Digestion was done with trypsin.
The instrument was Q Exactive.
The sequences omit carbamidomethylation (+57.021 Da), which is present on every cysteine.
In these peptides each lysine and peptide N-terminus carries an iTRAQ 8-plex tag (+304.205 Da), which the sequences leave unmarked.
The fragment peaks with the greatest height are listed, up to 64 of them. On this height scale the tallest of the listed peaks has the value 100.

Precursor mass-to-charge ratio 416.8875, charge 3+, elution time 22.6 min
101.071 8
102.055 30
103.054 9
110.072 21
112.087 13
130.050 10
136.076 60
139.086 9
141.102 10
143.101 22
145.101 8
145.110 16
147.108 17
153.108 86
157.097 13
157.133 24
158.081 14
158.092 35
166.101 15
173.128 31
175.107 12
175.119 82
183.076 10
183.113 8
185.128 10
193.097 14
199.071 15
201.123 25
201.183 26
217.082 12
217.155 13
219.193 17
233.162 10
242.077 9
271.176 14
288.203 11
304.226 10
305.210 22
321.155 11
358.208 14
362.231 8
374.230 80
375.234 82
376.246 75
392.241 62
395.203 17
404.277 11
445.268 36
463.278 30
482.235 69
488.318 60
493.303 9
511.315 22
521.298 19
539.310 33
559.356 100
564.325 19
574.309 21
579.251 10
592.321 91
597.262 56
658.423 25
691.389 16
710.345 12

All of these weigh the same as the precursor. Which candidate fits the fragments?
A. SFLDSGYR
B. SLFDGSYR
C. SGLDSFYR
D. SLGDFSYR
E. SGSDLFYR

Which one? A, SFLDSGYR. Matches among the b and y ions: 7 for A, 4 for B, 2 for C, 2 for D and 2 for E.

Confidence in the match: 99%
Explained peaks:
* 112.09 = Imm-R-17
* 136.08 = Imm-Y
* 158.09 = y1-17
* 175.12 = y1
* 305.21 = cleaved tag
* 321.16 = y2-17
* 392.24 = b1
* 395.20 = y3
* 482.24 = y4
* 511.32 = a2
* 521.30 = b2-18
* 539.31 = b2
* 579.25 = y5-18
* 597.26 = y5
* 710.35 = y6